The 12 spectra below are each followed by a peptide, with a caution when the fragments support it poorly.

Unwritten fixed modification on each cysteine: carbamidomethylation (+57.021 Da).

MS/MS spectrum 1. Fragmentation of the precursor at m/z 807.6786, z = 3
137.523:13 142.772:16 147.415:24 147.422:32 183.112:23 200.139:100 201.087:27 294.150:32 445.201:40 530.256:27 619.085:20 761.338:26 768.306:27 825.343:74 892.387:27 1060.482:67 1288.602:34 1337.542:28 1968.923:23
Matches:
* QVAENNHNLGIDCMGTGSNDM(+15.99)K (60%)
* something unlisted (40%)
Observed mass: 2420.014 Da
Peaks accounted for: 200.139 = a2, 201.087 = AE internal, 294.150 = y2, 445.201 = b8-H2O++, 530.256 = b10-H2O++, 761.338 = y8-CH4SO, 768.306 = y7, 825.343 = y8, 892.387 = y9-CH4SO, 1060.482 = b10-NH3, 1288.602 = b12-NH3, 1337.542 = y13-CH4SO

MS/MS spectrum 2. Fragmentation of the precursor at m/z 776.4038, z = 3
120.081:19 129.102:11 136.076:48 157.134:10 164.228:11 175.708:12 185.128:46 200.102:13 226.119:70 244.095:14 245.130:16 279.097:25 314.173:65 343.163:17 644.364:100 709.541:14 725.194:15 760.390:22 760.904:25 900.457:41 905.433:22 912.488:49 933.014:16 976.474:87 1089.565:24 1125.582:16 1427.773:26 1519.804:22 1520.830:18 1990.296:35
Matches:
* LAELVENMPQILANM(+15.99)PEIASK (90%)
Observed mass: 2326.190 Da
Peaks accounted for: 129.102 = y1-H2O, 157.134 = a2, 185.128 = b2, 226.119 = PQ internal, 244.095 = EN internal, 314.173 = b3, 343.163 = VEN internal, 644.364 = y6, 900.457 = b8, 905.433 = y8, 912.488 = y9-CH4SO, 976.474 = y9, 1089.565 = y10, 1125.582 = b10, 1427.773 = y13, 1519.804 = b14-NH3

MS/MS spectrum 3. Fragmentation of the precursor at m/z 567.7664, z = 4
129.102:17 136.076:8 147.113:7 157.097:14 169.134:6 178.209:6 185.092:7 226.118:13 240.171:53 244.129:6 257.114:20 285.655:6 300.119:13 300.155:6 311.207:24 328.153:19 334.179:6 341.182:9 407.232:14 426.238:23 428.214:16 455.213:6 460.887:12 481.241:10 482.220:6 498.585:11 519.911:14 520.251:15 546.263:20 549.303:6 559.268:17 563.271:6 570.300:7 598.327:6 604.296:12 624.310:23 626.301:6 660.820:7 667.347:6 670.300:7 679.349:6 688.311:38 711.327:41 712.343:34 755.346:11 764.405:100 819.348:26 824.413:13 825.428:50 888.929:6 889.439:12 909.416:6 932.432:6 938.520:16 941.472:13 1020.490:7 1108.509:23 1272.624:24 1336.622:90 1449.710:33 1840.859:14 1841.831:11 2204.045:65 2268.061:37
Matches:
* SPDKPADLHM(+15.99)VEIMEM(+15.99)QHK (99%)
Protein's organism: Trichoplusia ni; Observed mass: 2267.036 Da
Peaks accounted for: 129.102 = y1-H2O, 147.113 = y1, 157.097 = a2, 185.092 = b2, 300.119 = b3, 300.155 = ADL internal, 341.182 = PDK internal, 428.214 = b4, 481.241 = b9++, 482.220 = y11+++, 519.911 = y12+++, 520.251 = y12+++ M+1, 559.268 = y4, 563.271 = prec-H2O++++, 604.296 = b11++, 624.310 = y5-CH4SO, 670.300 = y5-H2O, 688.311 = y5, 711.327 = b7, 755.346 = y6-CH4SO, 819.348 = y6, 824.413 = b8, 932.432 = y7, 1108.509 = b10, 1272.624 = b12-CH4SO, 1336.622 = b12, 1449.710 = b13, 1840.859 = y15, 2268.061 = prec

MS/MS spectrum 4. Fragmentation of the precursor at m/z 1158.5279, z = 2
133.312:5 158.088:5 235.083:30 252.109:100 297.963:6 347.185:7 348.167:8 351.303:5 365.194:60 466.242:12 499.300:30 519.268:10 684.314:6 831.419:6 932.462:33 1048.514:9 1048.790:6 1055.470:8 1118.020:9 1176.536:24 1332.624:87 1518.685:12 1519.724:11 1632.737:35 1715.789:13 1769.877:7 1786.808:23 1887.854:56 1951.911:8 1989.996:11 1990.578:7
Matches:
* NHLTAM(+15.99)NWGVEDTSGGMPLNR (99%)
Protein's organism: Trichoplusia ni; Observed mass: 2315.041 Da
Peaks accounted for: 235.083 = b2-NH3, 252.109 = b2, 347.185 = b3-H2O, 348.167 = b3-NH3, 365.194 = b3, 466.242 = b4, 499.300 = y4, 519.268 = b5-H2O, 684.314 = b6, 831.419 = y8, 932.462 = y9, 1176.536 = y11, 1332.624 = y13, 1632.737 = y15, 1715.789 = y16-CH4SO

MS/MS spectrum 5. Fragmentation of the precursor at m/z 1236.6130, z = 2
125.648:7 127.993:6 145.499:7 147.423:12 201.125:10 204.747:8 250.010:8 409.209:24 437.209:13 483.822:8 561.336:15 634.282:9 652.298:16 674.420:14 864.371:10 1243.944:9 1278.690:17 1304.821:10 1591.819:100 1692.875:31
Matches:
* (-17.03)-QPDINTQTPTDSSTDTIITSVVR (90%)
Protein's organism: Trichoplusia ni; Observed mass: 2471.211 Da
Peaks accounted for: 561.336 = y5, 634.282 = b6-H2O, 652.298 = b6, 674.420 = y6, 864.371 = b8-NH3, 1278.690 = y12, 1591.819 = y15, 1692.875 = y16

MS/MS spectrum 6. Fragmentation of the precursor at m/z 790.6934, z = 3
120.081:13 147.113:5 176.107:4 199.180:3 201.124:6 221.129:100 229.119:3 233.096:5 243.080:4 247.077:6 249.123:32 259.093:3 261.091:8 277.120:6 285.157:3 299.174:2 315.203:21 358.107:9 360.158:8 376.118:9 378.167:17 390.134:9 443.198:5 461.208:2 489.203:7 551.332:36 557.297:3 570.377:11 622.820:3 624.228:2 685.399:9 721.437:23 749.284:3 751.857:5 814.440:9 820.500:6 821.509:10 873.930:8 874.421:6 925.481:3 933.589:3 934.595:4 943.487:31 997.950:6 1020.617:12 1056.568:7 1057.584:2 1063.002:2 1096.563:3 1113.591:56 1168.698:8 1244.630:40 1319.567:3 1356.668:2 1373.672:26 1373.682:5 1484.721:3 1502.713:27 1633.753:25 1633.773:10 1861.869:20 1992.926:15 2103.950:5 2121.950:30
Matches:
* TFEMDIMEEMGIEEDRVPAK (99%)
Protein's organism: Trichoplusia ni; Observed mass: 2369.058 Da
Peaks accounted for: 120.081 = immonium F, 147.113 = y1, 201.124 = y2-NH3, 221.129 = a2, 229.119 = DI internal, 233.096 = EM-CO internal, 243.080 = EM-H2O internal, 247.077 = MD internal, 249.123 = b2, 259.093 = EE internal, 261.091 = EM internal, 277.120 = FE internal, 315.203 = y3, 358.107 = EMD-H2O internal, 360.158 = b3-H2O, 376.118 = EMD internal, 378.167 = b3, 390.134 = MEE internal, 489.203 = EMDI internal, 557.297 = y10++, 570.377 = y5, 622.820 = y11++, 624.228 = b5, 685.399 = y6, 751.857 = y13++, 814.440 = y7, 873.930 = y15++, 925.481 = y8-H2O, 943.487 = y8, 1056.568 = y9, 1096.563 = y10-NH3, 1113.591 = y10, 1244.630 = y11, 1373.672 = y12, 1502.713 = y13, 1633.753 = y14, 1861.869 = y16, 1992.926 = y17, 2103.950 = y18-H2O, 2121.950 = y18

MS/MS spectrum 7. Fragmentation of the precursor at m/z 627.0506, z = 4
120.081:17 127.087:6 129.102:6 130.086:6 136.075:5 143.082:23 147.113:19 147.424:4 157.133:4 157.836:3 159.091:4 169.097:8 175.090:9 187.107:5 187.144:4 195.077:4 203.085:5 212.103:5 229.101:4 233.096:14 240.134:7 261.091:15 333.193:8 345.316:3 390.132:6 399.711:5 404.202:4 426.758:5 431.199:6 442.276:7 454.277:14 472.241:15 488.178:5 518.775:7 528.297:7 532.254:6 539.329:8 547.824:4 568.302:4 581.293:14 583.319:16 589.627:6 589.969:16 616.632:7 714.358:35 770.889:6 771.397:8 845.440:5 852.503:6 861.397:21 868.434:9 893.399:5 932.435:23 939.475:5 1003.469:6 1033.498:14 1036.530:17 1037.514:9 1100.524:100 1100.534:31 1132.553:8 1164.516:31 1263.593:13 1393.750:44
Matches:
* AAMEEFAAIKDEVPAAM(+15.99)MEAHVK (80%)
* AAMEEFAAIKDEVPAAMM(+15.99)EAHVK (5%)
The fragments leave the site open.
Observed mass: 2504.173 Da
Peaks accounted for (best match): 120.081 = immonium F, 129.102 = y1-H2O, 130.086 = y1-NH3, 143.082 = b2, 147.113 = y1, 240.134 = PAA internal, 390.132 = MEE internal, 431.199 = y7++, 454.277 = y4, 472.241 = KDEV internal, 583.319 = y5, 714.358 = y6, 861.397 = y7, 868.434 = y8-CH4SO, 932.435 = y8, 939.475 = y9-CH4SO, 1003.469 = y9, 1036.530 = y10-CH4SO, 1100.524 = y10

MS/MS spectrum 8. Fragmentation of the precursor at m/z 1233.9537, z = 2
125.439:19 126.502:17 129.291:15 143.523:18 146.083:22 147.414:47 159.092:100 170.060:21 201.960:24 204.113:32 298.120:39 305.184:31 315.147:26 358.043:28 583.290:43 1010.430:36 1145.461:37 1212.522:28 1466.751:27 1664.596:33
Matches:
* WQDEDESGDEMADM(+15.99)NDMFASK (85%)
* something unlisted (15%)
Protein's organism: Trichoplusia ni; Observed mass: 2465.893 Da
Peaks accounted for: 159.092 = immonium W, 298.120 = b2-NH3, 305.184 = y3, 315.147 = b2, 583.290 = y5, 1010.430 = y9-CH4SO, 1145.461 = y10, 1664.596 = y15

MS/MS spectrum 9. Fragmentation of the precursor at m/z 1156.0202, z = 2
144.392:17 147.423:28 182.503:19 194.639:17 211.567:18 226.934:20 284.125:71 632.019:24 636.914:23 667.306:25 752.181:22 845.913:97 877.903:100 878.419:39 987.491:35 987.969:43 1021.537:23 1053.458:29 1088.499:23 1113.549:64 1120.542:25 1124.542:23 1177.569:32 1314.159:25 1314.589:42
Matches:
* TGDPADPNTQHGPQIDELM(+15.99)MK (30%)
* TGDPADPNTQHGPQIDELMM(+15.99)K (25%)
* something unlisted (45%)
The fragments leave the site open.
Observed mass: 2310.026 Da
Peaks accounted for (best match): 284.125 = DPA internal, 667.306 = y5, 845.913 = y15-CH4SO++, 877.903 = y15++, 1120.542 = y9, 1177.569 = y10

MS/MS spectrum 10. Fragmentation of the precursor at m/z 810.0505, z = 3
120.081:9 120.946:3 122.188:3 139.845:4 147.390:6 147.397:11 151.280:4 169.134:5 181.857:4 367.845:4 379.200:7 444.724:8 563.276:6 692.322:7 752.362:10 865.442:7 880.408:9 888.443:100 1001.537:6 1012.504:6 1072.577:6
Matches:
* VDANTM(+15.99)IVM(+15.99)DSFALPVEGTETR (60%)
* something unlisted (40%)
Observed mass: 2427.130 Da
Peaks accounted for: 120.081 = immonium F, 444.724 = y8++, 563.276 = y5, 692.322 = y6, 888.443 = y8, 1001.537 = y9, 1072.577 = y10

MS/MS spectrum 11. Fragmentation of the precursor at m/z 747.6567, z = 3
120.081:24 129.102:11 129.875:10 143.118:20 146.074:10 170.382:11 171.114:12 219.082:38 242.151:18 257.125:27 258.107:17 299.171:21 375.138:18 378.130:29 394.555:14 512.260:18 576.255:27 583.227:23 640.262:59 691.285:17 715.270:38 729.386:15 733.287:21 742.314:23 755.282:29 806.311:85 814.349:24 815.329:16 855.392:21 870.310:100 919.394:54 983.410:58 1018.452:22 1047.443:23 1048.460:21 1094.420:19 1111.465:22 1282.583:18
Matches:
* DMQQETVQGLQIDDGGGM(+15.99)M(+15.99)R (90%)
Protein's organism: Trichoplusia ni; Observed mass: 2239.948 Da
Peaks accounted for: 143.118 = GL-CO internal, 171.114 = GL internal, 219.082 = a2, 242.151 = LQ internal, 257.125 = QQ internal, 375.138 = b3, 583.227 = y5, 640.262 = y6, 691.285 = y7-CH4SO, 715.270 = b6-H2O, 733.287 = b6, 755.282 = y7, 814.349 = b7-H2O, 815.329 = b7-NH3, 870.310 = y8, 983.410 = y9, 1094.420 = y10-NH3, 1111.465 = y10

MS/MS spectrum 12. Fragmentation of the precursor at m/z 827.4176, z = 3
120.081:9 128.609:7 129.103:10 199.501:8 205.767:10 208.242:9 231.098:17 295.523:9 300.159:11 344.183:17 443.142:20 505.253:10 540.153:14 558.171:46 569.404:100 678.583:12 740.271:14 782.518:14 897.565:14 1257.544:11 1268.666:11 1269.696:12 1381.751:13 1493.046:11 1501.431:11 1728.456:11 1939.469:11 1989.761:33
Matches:
* (-17.03)-QTDDDVTEIVIDEQNNVPLLVK (90%)
Protein's organism: Trichoplusia ni; Observed mass: 2479.231 Da
Peaks accounted for: 129.103 = y1-H2O, 231.098 = TE internal, 344.183 = TEI internal, 443.142 = b4, 540.153 = b5-H2O, 558.171 = b5, 569.404 = y5, 740.271 = b7-H2O, 782.518 = y7, 1381.751 = y12

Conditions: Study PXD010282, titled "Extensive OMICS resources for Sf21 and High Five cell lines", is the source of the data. Species in the dataset: Spodoptera frugiperda and Trichoplusia ni. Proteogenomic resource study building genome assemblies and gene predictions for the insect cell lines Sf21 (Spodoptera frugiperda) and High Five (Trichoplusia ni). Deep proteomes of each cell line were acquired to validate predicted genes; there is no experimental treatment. Digestion enzyme: trypsin. Note that fragments of known charge are reported as if singly charged.